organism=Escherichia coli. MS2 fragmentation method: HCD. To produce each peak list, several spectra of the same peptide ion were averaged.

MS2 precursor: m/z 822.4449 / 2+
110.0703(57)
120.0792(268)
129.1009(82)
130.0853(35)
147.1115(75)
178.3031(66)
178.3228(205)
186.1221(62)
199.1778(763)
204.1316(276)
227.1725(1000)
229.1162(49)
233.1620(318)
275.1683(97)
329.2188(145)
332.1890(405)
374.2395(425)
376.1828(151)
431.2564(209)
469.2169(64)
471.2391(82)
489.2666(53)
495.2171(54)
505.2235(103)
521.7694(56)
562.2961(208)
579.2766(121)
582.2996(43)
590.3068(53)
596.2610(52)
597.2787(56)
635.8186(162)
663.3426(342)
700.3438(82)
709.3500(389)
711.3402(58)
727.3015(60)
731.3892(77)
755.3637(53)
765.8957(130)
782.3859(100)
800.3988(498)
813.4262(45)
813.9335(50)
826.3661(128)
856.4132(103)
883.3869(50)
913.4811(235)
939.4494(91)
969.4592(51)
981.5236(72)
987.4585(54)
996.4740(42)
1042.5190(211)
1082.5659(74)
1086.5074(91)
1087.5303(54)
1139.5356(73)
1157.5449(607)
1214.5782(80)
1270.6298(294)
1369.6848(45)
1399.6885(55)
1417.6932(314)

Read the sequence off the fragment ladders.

Precursor at m/z 822.4449 and 2+, hence neutral mass 1642.875 Da.

With water plus a proton (19.018) as the starting point, the y ladder from the C-terminus reads:
y1 147.1115: +128.0937 = K
y2 204.1316: +57.0201 = G
y3 275.1683: +71.0367 = A
y4 332.1890: +57.0207 = G
y5 431.2564: +99.0674 = V
y6 562.2961: +131.0397 = M
y7 663.3426: +101.0465 = T
y8 800.3988: +137.0562 = H
y9 913.4811: +113.0823 = L/I
y10 1042.5190: +129.0379 = E
y11 1157.5449: +115.0259 = D
y12 1270.6298: +113.0849 = L/I
y13 1417.6932: +147.0634 = F
Going from the last y ion to the whole peptide (MH+): 226.19 = a gap that this step does not resolve

With a proton (1.007) as the starting point, the b ladder from the N-terminus reads:
b2 227.1725: +226.1652 = a gap consistent with L/I + L/I
b3 374.2395: +147.0670 = F
b ion 731.3892: +357.1497 = a gap that this step does not resolve
b ion 981.5236: +250.1344 = possibly H + L/I (order not shown)
b ion 1082.5659: +101.0423 = T

Partial sequence: <226.1652>FLDELHTMVGAGK. I and L are not distinguished.

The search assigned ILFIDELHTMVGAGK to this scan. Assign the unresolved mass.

- IL: calculated 226.168, observed 226.1652
Calculated mass 1642.875 Da; observed 1642.875 Da.

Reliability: almost certain, 99%
Interpreted peaks: y1 147.1115 | y2 204.1316 | y3 275.1683 | y4 332.1890 | y5 431.2564 | y6 562.2961 | y7 663.3426 | y8 800.3988 | y9 913.4811 | y10 1042.5190 | y10++ 521.7694 | y11 1157.5449 | y11++ 579.2766 | y12 1270.6298 | y12++ 635.8186 | y13 1417.6932 | y13++ 709.3500 | y14++ 765.8957 | b2 227.1725 | b3 374.2395 | b6 731.3892 | b8 981.5236 | b9 1082.5659 | y1-H2O 129.1009 | y1-NH3 130.0853 | y2-H2O 186.1221 | y8-H2O 782.3859 | y11-H2O 1139.5356 | y13-H2O 1399.6885 | y13-H2O++ 700.3438 | a2 199.1778 | p-H2O++ 813.4262 | int ID 229.1162 | int FID 376.1828 | int HTMV 469.2169 | int IDEL 471.2391 | int LFID 489.2666 | int DELH 495.2171 | int FIDE 505.2235 | immonium H 110.0703 | immonium F 120.0792 | p-H2O++ M+1 813.9335